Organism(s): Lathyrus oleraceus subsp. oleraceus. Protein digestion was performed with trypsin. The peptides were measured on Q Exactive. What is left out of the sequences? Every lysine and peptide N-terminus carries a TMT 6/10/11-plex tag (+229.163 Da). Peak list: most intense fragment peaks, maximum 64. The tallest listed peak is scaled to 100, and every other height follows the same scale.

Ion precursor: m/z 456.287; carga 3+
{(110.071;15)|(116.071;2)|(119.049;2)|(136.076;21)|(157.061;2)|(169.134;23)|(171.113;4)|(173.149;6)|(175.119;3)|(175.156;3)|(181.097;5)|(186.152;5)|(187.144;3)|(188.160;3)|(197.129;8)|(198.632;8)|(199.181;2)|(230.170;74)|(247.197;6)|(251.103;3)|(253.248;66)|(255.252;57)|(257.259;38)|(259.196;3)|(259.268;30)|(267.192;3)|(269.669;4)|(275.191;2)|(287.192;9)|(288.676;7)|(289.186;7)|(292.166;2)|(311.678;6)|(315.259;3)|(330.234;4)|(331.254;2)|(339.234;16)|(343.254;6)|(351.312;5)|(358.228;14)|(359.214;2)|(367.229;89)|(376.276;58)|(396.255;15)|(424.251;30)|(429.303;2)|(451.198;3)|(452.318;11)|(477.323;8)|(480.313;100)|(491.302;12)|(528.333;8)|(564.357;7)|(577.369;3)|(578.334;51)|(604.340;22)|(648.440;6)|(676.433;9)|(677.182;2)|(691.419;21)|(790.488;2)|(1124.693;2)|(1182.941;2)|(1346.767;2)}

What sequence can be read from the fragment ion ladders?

Neutral mass 1365.839 Da (precursor m/z 456.287, 3+).

For the y series, read from the C-terminus and start from water plus a proton (19.018):
y1 376.276: +357.258 = K(+229.16)
y2 491.302: +115.026 = D
y3 578.334: +87.032 = S
y4 691.419: +113.085 = L/I
y5 790.488: +99.069 = V
From the final y ion to the whole peptide (MH+): 576.36 = an unassigned stretch

From a start of one proton (1.007), the b ions read from the N-terminal end:
b1 367.229: +366.222 = H with the terminal +229.16
b2 480.313: +113.084 = L/I
b3 577.369: +97.056 = P
b4 676.433: +99.064 = V

The peptide matched here is HIPVISDK; its mass is calculated as 1365.839 Da. Note that the steps do not separate L from I.

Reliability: 0.99
Identified fragments: 110.071 -> H immonium; 169.134 -> internal PV-CO; 197.129 -> internal PV; 230.170 -> tag ion; 289.186 -> b3++; 339.234 -> a1; 367.229 -> b1; 376.276 -> y1; 452.318 -> a2; 480.313 -> b2; 491.302 -> y2; 577.369 -> b3; 578.334 -> y3; 648.440 -> a4; 676.433 -> b4; 691.419 -> y4; 790.488 -> y5